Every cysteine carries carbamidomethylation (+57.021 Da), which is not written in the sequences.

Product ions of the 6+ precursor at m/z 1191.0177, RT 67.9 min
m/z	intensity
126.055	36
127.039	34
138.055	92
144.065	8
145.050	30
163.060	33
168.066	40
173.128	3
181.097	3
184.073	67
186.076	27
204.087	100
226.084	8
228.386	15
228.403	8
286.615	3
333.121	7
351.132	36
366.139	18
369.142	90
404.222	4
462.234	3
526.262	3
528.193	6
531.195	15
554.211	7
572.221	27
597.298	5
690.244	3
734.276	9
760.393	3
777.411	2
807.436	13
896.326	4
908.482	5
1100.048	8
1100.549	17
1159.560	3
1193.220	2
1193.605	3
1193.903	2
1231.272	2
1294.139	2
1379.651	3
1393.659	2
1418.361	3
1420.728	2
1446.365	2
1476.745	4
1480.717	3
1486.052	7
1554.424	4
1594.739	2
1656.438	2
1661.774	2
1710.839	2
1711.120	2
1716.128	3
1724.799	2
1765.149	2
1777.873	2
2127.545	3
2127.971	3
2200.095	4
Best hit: no confident match
Observed mass: 7140.063 Da

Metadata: Species in the dataset: Spodoptera frugiperda and Trichoplusia ni. Sample details: strain: Sf9; material: whole cell lysate; medium: IPL-41 medium without additives; time: 4 days; extract: tryptic glycopeptides, IP-HILIC enriched; fraction: IP-HILIC fraction 37. Digest: trypsin. Spectra were acquired on Orbitrap Exploris 480.